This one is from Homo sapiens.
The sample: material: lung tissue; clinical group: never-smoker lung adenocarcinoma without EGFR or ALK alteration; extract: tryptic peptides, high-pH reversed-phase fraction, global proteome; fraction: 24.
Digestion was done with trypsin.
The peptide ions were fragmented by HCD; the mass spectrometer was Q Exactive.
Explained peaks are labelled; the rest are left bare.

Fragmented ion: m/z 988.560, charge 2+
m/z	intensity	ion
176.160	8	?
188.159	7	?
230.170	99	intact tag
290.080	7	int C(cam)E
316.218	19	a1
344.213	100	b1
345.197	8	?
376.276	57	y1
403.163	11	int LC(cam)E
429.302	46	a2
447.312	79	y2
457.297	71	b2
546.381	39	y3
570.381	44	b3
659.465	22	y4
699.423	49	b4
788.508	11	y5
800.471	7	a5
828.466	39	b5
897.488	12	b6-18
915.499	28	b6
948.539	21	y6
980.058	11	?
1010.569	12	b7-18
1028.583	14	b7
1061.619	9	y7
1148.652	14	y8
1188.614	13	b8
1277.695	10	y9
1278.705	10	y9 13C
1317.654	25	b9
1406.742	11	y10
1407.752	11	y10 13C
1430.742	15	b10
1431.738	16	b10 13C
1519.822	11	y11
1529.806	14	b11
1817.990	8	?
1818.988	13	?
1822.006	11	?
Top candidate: (tmt)-NILEESLC(cam)ELVAK(tmt) (very high, 99%)
Modifications: a TMT 6/10/11-plex tag on the N-terminus, carbamidomethylation on C8 and a TMT 6/10/11-plex tag on K13
Formula: C81[13C]8H152N18[15N]2O27S
Calculated monoisotopic mass: 1975.1066 Da
Intensity explained: 93%
Backbone bonds with an ion: 12 of 12
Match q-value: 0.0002
Species: Homo sapiens